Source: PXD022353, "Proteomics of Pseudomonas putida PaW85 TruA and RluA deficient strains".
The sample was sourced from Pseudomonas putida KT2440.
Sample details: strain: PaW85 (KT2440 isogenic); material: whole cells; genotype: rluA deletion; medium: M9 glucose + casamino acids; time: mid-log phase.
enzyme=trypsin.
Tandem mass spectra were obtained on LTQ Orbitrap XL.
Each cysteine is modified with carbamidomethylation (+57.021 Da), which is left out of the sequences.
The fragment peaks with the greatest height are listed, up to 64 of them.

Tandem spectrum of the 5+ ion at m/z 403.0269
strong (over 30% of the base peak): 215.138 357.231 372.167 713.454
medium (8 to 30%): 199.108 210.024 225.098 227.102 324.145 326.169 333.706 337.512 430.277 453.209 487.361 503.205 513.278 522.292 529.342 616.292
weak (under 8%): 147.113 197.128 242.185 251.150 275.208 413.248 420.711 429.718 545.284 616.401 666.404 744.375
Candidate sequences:
* HSFMIKNPTEIPEVLKK - 99%
Mods: none
Elemental formula: C92H151N23O25S
Precursor mass error: +0.4 ppm
Matched intensity: 60%
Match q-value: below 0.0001
Observed mass: 2010.098 Da
Residues whose order the peaks leave open: H1-S2, K6-N7, P8-I11, V14-L15
Annotation:
y1 147.113
PT internal 199.108
b2 225.098
PE internal 227.102
IK internal 242.185
y2 275.208
PEV internal 326.169
y6^2+ 357.231
b3 372.167
b7-H2O^2+ 420.711
b7^2+ 429.718
y4 487.361
b4 503.205
b5 616.292
y5 616.401
y6 713.454
Likely co-fragmented peptide: LHDSLETFHVALAR, charge 4, m/z 402.97; its peaks: b2 251.150, y4 430.277, b4 453.209, y5 529.342, y6 666.404